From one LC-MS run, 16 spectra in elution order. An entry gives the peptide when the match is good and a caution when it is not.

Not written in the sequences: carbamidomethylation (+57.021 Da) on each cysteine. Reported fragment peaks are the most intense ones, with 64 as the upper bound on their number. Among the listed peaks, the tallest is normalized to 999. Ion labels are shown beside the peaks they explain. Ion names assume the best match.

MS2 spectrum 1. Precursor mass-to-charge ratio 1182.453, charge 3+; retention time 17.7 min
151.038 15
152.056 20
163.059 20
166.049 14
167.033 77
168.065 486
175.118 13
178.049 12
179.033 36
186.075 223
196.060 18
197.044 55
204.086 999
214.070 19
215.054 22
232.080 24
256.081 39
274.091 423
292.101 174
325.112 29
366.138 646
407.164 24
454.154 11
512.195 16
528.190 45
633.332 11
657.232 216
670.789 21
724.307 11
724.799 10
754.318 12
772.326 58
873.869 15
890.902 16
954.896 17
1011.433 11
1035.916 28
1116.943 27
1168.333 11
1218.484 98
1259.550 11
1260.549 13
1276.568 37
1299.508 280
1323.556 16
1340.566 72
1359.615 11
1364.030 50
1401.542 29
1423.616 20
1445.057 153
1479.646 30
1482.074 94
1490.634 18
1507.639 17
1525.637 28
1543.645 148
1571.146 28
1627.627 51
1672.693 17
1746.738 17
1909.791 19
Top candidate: no peptide assigned

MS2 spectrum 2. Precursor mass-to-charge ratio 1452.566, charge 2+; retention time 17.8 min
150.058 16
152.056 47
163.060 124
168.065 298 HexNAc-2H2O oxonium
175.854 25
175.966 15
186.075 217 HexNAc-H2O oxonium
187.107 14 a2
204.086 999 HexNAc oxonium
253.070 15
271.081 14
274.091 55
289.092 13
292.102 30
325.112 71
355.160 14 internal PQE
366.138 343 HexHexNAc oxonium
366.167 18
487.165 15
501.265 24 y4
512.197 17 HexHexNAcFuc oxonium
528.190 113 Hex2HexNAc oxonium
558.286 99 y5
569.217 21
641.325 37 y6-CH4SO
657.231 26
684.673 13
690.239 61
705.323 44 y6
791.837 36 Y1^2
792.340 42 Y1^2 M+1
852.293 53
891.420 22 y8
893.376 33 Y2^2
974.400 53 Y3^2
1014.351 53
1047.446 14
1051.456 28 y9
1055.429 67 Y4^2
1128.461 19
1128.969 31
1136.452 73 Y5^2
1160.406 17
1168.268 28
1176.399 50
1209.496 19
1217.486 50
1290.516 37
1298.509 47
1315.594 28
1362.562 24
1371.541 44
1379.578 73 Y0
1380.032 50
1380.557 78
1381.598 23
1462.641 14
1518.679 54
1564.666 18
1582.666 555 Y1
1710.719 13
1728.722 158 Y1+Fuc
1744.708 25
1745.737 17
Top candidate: DVNCSVM[+15.9949]GPQEK with an N-glycan of about 1525 Da, composition not settled (90%)

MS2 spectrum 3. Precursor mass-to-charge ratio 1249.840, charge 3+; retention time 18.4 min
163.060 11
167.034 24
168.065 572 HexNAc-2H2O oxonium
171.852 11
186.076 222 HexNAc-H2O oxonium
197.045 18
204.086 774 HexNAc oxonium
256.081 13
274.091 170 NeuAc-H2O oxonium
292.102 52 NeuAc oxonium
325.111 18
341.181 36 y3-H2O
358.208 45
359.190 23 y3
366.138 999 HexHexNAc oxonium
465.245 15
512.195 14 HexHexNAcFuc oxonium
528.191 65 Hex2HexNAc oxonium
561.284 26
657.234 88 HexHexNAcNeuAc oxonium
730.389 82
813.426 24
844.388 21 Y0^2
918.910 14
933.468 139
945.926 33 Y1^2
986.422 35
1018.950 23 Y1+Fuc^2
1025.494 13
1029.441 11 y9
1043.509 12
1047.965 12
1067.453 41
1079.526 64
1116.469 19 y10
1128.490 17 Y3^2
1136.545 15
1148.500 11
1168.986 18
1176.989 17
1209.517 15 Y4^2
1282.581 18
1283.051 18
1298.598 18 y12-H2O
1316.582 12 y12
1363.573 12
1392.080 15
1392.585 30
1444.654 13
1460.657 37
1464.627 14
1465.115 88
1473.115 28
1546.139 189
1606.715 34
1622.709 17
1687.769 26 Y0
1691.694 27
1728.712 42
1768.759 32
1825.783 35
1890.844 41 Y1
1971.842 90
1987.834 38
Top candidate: NASVSISHNSCTAPDK + an N-glycan of composition HexNAc4Hex5Fuc1NeuAc1 (+2059.735 Da) (site open) (90%)

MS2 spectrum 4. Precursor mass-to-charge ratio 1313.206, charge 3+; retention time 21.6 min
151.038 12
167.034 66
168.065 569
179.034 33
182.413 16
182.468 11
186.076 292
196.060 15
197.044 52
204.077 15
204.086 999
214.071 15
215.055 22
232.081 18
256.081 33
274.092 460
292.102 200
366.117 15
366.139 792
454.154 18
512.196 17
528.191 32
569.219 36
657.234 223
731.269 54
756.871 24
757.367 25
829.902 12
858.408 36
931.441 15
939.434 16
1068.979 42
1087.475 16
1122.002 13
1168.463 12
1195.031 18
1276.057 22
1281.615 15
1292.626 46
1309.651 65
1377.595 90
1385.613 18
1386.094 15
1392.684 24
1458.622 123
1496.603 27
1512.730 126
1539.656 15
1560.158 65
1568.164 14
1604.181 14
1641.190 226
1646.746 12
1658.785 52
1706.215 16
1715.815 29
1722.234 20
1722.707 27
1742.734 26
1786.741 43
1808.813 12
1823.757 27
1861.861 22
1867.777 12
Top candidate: no reliable match

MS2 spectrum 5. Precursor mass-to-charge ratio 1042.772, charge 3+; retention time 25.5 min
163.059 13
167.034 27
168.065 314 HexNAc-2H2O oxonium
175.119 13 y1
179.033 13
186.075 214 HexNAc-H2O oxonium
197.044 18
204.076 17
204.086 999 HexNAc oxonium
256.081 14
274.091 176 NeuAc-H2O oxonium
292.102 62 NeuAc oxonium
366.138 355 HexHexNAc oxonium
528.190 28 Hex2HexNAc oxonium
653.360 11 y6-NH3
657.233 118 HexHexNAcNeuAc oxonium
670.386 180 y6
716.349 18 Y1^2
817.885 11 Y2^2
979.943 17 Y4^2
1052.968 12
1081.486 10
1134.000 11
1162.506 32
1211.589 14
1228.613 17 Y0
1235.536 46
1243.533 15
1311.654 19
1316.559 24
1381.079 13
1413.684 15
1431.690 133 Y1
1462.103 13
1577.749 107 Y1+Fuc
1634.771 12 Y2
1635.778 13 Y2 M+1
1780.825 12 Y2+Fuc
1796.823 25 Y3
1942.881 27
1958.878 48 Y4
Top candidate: EN[+1897.6821]ISDPTSPLR (90%)
Elemental formula: C124H204N20O72 | Calculated monoisotopic mass: 3125.2916 Da | Share of listed intensity explained: 89%

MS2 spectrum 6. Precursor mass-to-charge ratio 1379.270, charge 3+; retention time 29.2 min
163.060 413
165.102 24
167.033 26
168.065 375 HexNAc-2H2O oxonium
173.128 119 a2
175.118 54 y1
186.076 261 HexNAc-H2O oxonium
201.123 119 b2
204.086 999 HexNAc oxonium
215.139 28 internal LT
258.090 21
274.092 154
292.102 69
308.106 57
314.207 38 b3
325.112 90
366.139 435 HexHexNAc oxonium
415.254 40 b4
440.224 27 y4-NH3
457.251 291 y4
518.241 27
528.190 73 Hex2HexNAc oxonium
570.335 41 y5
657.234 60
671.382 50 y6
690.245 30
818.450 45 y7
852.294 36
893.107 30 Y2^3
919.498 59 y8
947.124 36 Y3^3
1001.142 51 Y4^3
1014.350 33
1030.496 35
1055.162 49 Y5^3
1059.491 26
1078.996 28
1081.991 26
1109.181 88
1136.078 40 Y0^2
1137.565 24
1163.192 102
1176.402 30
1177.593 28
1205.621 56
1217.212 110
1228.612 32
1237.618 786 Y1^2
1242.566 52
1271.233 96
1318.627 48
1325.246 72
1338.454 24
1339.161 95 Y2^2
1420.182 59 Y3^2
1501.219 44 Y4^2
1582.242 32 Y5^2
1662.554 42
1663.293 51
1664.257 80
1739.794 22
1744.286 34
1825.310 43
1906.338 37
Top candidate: TVLTPATNHM[+15.9949]GNVTFTIPANR carrying about 1865 Da of N-glycan of unsettled composition (90%)

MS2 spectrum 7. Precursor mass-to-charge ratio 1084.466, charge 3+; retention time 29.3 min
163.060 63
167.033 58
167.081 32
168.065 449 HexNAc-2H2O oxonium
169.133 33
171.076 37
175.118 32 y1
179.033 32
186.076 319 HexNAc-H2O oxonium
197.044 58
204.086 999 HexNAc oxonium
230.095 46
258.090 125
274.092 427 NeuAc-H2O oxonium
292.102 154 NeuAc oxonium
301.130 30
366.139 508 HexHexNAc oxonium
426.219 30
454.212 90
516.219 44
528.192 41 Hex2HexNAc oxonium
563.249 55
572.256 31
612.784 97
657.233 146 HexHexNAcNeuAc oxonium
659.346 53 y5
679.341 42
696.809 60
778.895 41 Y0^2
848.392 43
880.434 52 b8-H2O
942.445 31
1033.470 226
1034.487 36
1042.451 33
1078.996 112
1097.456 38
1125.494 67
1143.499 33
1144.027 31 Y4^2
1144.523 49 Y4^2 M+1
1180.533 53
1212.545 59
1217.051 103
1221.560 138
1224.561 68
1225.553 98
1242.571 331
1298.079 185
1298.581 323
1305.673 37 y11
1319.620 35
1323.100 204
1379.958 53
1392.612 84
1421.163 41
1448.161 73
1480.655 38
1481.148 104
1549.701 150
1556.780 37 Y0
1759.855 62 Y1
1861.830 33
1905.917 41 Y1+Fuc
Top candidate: N[+1694.6027]HSIFLADINQER (90%)
Elemental formula: C132H211N25O69 | Calculated monoisotopic mass: 3250.3770 Da | Share of listed intensity explained: 48%

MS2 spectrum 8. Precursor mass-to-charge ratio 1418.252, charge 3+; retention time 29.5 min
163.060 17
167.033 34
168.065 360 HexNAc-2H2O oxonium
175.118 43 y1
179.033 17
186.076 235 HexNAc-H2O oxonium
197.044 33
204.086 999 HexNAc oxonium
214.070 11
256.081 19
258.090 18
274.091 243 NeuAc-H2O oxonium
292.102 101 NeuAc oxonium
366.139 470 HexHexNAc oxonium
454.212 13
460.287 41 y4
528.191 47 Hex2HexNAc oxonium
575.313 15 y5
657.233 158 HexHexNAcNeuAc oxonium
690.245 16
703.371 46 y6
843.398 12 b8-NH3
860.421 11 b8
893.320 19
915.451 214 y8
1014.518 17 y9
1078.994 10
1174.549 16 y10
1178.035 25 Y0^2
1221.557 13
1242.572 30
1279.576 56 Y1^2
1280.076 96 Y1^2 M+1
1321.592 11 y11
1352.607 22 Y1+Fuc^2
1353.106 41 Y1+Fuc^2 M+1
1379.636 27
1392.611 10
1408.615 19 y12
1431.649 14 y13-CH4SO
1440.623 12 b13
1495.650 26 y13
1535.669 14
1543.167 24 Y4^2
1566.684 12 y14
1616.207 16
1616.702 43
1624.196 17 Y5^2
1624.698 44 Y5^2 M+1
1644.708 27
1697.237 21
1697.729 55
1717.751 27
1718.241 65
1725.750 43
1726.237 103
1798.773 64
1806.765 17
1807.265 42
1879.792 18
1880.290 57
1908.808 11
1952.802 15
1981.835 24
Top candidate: GLTFQQN[+1897.6821]ASSM[+15.9949]CVPDQDTAIR (90%)
Elemental formula: C169H274N34O88S2 | Calculated monoisotopic mass: 4251.7452 Da | Share of listed intensity explained: 78%

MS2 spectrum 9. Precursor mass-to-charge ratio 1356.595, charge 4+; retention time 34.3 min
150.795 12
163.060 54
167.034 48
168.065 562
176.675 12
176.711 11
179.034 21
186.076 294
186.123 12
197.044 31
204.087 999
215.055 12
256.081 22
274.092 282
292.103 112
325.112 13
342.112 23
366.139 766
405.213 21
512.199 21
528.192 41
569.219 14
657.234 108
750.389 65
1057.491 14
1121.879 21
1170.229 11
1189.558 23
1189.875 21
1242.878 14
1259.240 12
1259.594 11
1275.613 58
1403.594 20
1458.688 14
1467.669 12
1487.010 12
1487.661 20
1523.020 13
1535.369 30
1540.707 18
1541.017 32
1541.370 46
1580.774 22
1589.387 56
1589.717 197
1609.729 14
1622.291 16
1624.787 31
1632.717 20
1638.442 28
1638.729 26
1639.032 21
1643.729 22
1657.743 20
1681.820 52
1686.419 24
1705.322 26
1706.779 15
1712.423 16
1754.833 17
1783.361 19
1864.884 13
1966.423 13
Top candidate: unknown

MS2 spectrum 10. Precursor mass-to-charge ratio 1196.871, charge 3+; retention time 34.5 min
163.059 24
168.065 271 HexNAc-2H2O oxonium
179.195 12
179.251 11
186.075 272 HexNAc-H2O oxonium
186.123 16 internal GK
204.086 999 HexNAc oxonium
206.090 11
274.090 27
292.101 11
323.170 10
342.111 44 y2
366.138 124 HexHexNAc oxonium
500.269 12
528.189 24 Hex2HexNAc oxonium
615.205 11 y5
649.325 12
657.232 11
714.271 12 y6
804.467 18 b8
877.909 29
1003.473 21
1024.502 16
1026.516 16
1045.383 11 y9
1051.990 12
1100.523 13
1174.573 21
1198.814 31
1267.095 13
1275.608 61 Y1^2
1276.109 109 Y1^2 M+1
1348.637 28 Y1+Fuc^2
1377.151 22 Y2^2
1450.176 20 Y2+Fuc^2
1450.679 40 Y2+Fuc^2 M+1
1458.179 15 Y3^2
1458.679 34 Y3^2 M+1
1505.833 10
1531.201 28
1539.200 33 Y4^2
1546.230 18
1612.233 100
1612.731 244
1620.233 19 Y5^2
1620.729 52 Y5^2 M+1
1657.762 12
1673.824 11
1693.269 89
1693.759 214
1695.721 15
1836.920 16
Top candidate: LAGKPTHVNVSVVMAEVDGTCY plus an N-glycan near 1241 Da; its composition is open (90%)

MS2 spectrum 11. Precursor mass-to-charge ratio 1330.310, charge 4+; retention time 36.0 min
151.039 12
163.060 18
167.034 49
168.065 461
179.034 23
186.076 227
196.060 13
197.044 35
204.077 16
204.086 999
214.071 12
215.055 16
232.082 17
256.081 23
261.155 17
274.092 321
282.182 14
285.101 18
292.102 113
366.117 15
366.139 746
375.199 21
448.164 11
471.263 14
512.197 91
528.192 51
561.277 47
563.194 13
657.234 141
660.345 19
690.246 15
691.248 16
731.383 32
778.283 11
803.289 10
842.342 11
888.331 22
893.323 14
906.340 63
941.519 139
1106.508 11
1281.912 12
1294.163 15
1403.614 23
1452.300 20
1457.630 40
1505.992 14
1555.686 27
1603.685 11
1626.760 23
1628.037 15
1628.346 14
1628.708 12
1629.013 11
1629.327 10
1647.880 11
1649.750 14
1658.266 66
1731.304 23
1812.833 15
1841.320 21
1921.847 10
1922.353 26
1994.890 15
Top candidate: not identified

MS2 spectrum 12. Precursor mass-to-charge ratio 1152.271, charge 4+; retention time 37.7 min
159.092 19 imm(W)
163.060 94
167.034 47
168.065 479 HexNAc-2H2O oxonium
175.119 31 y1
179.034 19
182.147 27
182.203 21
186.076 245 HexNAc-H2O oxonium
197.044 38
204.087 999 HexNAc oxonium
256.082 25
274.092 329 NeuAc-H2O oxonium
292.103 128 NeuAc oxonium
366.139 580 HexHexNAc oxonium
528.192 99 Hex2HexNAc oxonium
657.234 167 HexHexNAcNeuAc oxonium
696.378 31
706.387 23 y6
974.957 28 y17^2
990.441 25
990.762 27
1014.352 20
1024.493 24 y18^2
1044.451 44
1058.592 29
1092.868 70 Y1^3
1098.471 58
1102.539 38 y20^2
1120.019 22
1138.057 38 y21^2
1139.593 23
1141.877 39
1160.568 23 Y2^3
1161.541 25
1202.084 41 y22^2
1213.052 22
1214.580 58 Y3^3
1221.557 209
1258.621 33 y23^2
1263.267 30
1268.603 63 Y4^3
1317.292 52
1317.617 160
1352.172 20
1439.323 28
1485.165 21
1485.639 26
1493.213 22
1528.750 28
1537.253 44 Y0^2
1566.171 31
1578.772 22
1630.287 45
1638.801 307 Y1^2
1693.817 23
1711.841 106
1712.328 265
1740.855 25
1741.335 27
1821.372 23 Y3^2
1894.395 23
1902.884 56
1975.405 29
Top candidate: VN[+1532.5499]GTWLQAGVVSWGEGCAQPNRPGIYTR (90%)
Elemental formula: C194H301N45O82S | Calculated monoisotopic mass: 4605.0487 Da | Share of listed intensity explained: 67%

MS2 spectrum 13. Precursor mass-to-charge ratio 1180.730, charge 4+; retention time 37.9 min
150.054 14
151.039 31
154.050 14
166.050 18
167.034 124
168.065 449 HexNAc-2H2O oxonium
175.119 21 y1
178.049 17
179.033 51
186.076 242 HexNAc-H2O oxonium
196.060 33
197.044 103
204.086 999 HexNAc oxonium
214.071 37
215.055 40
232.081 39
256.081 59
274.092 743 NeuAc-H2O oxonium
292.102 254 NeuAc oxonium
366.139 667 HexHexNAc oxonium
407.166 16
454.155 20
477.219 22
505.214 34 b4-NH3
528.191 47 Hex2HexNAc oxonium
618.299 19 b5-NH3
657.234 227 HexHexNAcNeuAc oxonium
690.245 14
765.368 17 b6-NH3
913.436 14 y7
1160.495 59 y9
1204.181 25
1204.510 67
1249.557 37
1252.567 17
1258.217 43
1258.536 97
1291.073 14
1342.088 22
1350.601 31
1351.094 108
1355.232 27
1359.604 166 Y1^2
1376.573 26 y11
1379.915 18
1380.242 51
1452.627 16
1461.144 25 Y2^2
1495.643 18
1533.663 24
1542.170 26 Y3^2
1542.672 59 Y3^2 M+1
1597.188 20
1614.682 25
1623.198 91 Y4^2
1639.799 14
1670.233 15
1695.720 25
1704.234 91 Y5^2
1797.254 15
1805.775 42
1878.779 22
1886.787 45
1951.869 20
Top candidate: QQQHLFGSNVTDCSGNFCLFR plus an N-glycan of composition HexNAc4Hex5NeuAc2 (+2204.772 Da), site not determined (90%)

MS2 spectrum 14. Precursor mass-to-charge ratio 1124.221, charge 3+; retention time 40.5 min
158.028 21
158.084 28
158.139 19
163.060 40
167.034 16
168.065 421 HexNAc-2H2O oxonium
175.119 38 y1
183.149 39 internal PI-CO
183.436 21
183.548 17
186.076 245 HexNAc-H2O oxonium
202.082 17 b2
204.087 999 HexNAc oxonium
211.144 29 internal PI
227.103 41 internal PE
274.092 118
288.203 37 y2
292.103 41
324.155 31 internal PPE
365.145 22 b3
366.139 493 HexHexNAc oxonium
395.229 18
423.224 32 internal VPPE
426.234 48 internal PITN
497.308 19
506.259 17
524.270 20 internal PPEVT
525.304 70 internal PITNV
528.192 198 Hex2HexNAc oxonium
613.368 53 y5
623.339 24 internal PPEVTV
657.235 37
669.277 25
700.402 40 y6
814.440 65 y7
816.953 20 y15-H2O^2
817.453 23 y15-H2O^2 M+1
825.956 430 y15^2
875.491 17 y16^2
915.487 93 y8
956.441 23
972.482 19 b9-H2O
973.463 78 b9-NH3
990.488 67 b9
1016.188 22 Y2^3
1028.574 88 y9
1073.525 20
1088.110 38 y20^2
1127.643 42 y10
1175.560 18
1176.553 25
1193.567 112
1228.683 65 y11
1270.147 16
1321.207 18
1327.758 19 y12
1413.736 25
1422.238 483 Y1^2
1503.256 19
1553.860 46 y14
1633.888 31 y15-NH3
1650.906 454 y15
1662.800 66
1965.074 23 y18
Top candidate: SNYTPITNVPPEVTVLTNSPVELR plus an N-glycan near 730 Da; its composition is open (90%)

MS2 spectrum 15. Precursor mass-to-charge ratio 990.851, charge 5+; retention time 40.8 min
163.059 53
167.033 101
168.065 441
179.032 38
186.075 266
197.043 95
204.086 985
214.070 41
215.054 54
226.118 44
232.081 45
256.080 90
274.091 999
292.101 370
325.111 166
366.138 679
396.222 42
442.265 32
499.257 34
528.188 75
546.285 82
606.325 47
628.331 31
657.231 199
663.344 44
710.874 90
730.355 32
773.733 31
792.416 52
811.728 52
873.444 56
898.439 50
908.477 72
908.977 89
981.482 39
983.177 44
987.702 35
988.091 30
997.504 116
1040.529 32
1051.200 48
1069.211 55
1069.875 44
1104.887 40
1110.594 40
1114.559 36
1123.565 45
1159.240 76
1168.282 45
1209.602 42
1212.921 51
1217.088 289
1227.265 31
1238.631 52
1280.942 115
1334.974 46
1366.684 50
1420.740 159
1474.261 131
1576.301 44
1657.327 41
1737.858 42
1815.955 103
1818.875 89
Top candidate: unassigned

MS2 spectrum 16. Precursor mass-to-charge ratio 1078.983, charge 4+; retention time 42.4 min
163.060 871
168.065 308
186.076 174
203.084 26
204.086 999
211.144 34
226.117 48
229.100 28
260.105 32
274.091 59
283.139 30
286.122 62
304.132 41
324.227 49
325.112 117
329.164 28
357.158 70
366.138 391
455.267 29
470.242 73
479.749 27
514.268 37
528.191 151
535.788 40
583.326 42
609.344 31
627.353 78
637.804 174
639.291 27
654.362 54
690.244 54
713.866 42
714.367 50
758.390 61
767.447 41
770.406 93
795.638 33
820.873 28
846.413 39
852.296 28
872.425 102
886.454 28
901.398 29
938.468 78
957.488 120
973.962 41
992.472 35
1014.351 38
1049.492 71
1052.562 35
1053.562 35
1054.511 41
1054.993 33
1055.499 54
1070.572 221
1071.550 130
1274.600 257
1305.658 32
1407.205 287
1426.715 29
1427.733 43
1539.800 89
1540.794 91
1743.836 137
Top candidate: unidentified

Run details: enzyme=trypsin. Fragmentation: HCD.